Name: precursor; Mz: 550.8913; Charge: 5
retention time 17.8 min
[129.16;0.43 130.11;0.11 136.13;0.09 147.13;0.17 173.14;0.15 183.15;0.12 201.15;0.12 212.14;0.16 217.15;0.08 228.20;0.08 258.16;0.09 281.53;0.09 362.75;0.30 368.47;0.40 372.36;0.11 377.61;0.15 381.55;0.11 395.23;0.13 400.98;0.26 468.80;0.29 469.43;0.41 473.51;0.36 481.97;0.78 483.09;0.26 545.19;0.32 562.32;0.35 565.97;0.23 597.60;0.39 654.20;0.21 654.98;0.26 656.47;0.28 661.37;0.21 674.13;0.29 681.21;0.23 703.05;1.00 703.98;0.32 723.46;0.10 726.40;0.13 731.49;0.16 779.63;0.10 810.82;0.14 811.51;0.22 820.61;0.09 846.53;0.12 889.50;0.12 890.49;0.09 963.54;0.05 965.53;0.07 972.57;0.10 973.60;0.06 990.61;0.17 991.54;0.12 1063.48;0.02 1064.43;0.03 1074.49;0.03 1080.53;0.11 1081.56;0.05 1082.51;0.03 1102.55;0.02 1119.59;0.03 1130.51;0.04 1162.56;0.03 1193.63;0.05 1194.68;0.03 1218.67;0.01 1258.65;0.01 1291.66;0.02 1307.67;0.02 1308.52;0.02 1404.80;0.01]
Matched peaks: 703.05 -> y11^2, 481.97 -> b8^2 or b13^3, 129.16 -> y1-18, 674.13 -> b12^2, 565.97 -> b10^2, 147.13 -> y1, 810.82 -> y13^2, 846.53 -> y14^2, 1080.53 -> y8, 723.46 -> y5, 779.63 -> b14^2, 136.13 -> Imm-Y, 258.16 -> y2-18, 228.20 -> b2, 965.53 -> y7, 1081.56 -> y8 isotope, 1193.63 -> y9, 963.54 -> y16^2, 1130.51 -> b10, 1194.68 -> y9 isotope, 1162.56 -> y19^2, 1063.48 -> y8-17, 1307.67 -> y10, 1308.52 -> y10 isotope, 1404.80 -> y11
Proposed peptides:
* KVAEQLRHPASEPNLDLERYQEK, confident, 99%
Mods: none | Molecular formula: C119H192N36O39 | Theoretical neutral mass: 2749.4147 Da | Mass error: +2.0 ppm | Explained intensity: 35% | Bonds covered: 12 of 22 | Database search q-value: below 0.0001 | Organism: Mus musculus | Residues the ladder does not order: K1-V2, A3-E4, Q5-R7, H8-P9, S11-E12, L17-E18, R19-E22

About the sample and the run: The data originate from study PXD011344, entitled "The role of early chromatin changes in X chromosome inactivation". This one is from Mus musculus. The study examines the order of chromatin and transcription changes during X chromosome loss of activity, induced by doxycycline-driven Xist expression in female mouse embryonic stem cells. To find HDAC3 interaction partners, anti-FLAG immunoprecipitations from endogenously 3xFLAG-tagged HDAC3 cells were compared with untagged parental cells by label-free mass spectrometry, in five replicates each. Recorded for this sample: strain: TX1072 female embryonic stem cell line or derived clone; material: embryonic stem cell nuclear extract; extract: anti-FLAG immunoprecipitation, on-bead digest. Peptides were produced with trypsin as the protease. Data were collected with HCD fragmentation on Orbitrap Fusion. The fragment scans are low resolution (about ±0.5 m/z).